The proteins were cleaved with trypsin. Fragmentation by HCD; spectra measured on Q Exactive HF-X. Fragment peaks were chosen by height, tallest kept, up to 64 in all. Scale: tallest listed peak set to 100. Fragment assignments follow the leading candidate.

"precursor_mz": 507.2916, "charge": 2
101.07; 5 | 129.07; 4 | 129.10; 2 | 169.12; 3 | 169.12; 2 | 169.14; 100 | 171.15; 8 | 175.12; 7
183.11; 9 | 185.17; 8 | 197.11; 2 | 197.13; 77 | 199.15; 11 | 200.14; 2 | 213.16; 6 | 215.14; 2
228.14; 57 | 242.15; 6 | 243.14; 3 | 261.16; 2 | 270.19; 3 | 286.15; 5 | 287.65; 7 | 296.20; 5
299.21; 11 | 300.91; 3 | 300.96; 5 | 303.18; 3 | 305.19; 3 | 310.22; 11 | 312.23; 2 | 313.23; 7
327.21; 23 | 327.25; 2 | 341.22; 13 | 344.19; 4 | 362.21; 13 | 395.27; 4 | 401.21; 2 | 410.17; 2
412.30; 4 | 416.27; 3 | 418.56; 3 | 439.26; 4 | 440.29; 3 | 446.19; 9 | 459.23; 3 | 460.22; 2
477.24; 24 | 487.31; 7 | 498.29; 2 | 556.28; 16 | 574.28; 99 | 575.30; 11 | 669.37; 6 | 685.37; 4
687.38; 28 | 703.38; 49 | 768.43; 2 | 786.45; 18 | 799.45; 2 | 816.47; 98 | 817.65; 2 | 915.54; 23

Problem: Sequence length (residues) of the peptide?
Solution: It has 11 residues.

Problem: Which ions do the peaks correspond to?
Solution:
y3 +TGK	305.19
y4 +G	362.21
y5 +N(+0.98)	477.24
y6 2+ +P	287.65
y7 +L	687.38
y7 2+	344.19
y8 +V	786.45
b2 +GA	129.07
b3 +V	228.14
b4 +V	327.21
b5 +L	440.29
y1-H2O	129.10
y5-H2O	459.23
y6-H2O	556.28
y7-H2O	669.37
y8-H2O	768.43
a2	101.07
a3	200.14
a4	299.21
a5	412.30
precursor-H2O 2+	498.29
int(AVV)	270.19
int(VLP)	310.22
int(VVL)	312.23

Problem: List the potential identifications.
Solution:
1. GAVVLPN(+0.98)GTGK (99%)

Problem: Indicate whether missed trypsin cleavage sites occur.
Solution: No.

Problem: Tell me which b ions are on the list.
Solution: b2, b3, b4 and b5.

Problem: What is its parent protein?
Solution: Large ribosomal subunit protein uL1 (rplA, A0AB35G256, Leuconostoc gelidum), residues 62 to 72 (not unique: other genes encoding it, 4).